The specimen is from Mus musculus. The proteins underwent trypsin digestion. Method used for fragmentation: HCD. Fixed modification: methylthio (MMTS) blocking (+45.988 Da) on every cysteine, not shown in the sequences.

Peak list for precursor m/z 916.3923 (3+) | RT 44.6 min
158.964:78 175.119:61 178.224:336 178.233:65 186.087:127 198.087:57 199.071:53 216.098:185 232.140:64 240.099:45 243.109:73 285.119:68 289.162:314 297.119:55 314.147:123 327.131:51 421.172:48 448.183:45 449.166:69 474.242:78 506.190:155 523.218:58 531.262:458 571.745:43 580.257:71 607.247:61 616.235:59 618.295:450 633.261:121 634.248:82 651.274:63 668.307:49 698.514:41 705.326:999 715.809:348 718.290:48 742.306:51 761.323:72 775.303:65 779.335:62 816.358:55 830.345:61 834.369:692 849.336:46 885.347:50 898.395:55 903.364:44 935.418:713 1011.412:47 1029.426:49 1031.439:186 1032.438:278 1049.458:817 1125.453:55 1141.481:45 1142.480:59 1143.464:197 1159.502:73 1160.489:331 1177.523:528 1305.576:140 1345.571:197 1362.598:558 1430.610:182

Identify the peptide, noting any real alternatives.
- QSSYGQQSYNNQGQQNTESSGGQGGR [0.99]

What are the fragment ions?
y(1) at 175.119; int. GQ at 186.087; b(2)-H2O at 198.087; b(2)-NH3 at 199.071; b(2) at 216.098; y(2) at 232.140; int. NQ at 243.109; b(3)-H2O at 285.119; y(3) at 289.162; int. GQQ at 314.147; b(4)-H2O at 448.183; b(4)-NH3 at 449.166; y(5) at 474.242; b(5)-NH3 at 506.190; b(5) at 523.218; y(6) at 531.262; y(12)-H2O++ at 580.257; y(7) at 618.295; b(6)-H2O at 633.261; b(6)-NH3 at 634.248; b(6) at 651.274; y(8) at 705.326; b(7)-H2O at 761.323; b(7) at 779.335; y(9)-H2O at 816.358; y(9) at 834.369; b(8)-NH3 at 849.336; y(10) at 935.418; b(9)-H2O at 1011.412; b(9) at 1029.426; y(11)-H2O at 1031.439; y(11)-NH3 at 1032.438; y(11) at 1049.458; b(10)-H2O at 1125.453; y(22)++ at 1141.481; b(10) at 1143.464; y(12)-H2O at 1159.502; y(12)-NH3 at 1160.489; y(12) at 1177.523; y(13) at 1305.576; y(14)-NH3 at 1345.571; y(14) at 1362.598

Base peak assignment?
The ion y(8) gives the peak at m/z 705.326; it corresponds to the last 8 residues (SSGGQGGR), charge 1+.

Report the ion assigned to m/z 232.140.
For m/z 232.140, the assignment is y(2): the last 2 residues (GR), charge 1+.

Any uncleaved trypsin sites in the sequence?
None present.

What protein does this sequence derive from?
TAF15 RNA polymerase II, TATA box binding protein (TBP)-associated factor (Taf15, Q8BQ46), residues 75 to 100 (shared; other genes: 1).